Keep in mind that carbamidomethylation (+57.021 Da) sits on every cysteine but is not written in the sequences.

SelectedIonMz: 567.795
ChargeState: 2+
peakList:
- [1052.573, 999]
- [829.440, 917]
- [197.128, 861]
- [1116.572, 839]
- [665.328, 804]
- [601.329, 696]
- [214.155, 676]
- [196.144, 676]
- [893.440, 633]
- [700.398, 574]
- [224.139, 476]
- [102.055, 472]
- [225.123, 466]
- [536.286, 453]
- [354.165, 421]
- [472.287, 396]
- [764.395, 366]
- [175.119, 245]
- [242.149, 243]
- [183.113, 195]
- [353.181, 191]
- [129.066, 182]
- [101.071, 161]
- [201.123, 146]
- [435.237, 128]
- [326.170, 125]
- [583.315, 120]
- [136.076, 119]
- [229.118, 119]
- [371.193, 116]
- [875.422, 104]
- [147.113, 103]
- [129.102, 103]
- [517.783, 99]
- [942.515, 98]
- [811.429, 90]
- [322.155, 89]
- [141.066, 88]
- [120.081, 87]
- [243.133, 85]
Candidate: QLEVETLM(ox)R (prob. 99%)
Chemical formula: C47H83N13O17S; Matched intensity: 65%; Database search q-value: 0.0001
Peak labels:
175.12,y1
322.16,y2
435.24,y3
536.29,y4
665.33,y5
764.40,y6
893.44,y7
242.15,b2
371.19,b3
472.29,y4-CH4SO
601.33,y5-CH4SO
700.40,y6-CH4SO
829.44,y7-CH4SO
875.42,y7-H2O
224.14,b2-H2O
225.12,b2-NH3
353.18,b3-H2O
354.17,b3-NH3
101.07,a1
214.16,a2
201.12,internal-EV-CO
229.12,internal-EV
243.13,internal-LE
102.06,Imm-E

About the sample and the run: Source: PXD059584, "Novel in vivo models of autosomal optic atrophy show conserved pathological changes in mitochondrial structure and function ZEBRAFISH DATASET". Sample organism: Danio rerio. 25 larval heads lysed in LYSE buffer with beads and sonication; iST kit (PreOmics) digestion; C18 nano-LC (Ultimate 3000 RSLCnano) on Q Exactive, HCD; MaxQuant label-free quantification. Sample details: material: larval heads. The peptides result from digestion with trypsin. Mass spectrometer used: Q Exactive. Where isotope peaks gave a fragment's charge, it was converted to its singly charged m/z.